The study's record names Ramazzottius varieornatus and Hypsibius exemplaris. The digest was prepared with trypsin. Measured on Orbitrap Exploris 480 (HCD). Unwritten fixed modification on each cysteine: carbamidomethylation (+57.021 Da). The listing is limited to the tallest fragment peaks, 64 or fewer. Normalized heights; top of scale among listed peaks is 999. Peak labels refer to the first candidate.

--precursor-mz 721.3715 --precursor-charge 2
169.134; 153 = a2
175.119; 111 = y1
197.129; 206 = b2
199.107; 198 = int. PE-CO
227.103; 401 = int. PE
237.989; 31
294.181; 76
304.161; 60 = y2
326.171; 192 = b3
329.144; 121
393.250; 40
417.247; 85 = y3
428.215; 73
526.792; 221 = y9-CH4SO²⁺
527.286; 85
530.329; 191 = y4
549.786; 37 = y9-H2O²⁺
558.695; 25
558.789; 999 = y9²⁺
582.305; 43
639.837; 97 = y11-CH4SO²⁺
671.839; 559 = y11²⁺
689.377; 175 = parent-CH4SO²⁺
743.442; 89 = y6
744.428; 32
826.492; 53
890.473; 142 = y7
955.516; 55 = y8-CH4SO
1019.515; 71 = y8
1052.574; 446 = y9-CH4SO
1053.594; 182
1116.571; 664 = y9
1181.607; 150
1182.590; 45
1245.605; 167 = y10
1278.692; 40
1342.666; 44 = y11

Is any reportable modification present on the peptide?
Yes. Modification list: oxidation on M6.

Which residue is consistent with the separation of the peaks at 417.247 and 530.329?
The gap amounts to 113.082; the matching residue is leucine or isoleucine (L/I) at residue mass 113.084.

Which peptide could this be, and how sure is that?
1. VPEPEM[+15.9949]NVLLER (prob. 99%)